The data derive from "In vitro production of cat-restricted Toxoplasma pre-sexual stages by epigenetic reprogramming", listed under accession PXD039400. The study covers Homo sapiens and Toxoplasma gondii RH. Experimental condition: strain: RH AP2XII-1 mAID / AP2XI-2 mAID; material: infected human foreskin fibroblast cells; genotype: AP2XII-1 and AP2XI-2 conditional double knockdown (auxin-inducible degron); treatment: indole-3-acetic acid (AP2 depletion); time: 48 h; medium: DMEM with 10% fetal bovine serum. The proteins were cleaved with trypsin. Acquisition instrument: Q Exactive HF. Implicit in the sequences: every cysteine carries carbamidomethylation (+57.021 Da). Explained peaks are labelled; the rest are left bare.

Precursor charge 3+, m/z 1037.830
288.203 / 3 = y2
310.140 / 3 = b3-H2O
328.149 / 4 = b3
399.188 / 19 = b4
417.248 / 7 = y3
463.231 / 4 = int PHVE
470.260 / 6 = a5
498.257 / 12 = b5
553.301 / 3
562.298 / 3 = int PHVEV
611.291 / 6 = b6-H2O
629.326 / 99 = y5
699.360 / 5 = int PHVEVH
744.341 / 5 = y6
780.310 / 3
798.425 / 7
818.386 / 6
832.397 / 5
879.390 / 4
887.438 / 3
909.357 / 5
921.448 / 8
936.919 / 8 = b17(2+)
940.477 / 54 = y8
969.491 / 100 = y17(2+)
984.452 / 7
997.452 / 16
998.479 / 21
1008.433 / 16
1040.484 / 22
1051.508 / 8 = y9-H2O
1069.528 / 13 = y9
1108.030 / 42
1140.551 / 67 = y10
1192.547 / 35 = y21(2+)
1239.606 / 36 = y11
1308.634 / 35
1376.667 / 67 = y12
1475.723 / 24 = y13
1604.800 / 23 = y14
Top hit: PTEAVMVSEDDPHVEVHVAEPVDPDELR, probability 0.99
Modified residues: none
Bonds covered: 16 of 27
Species: Toxoplasma gondii
Measured neutral mass: 3110.468 Da
Residues the ladder does not order: P1-E3, M6-V7, S8-D11, P12-V14, P21-V22, P24-D25, L27-R28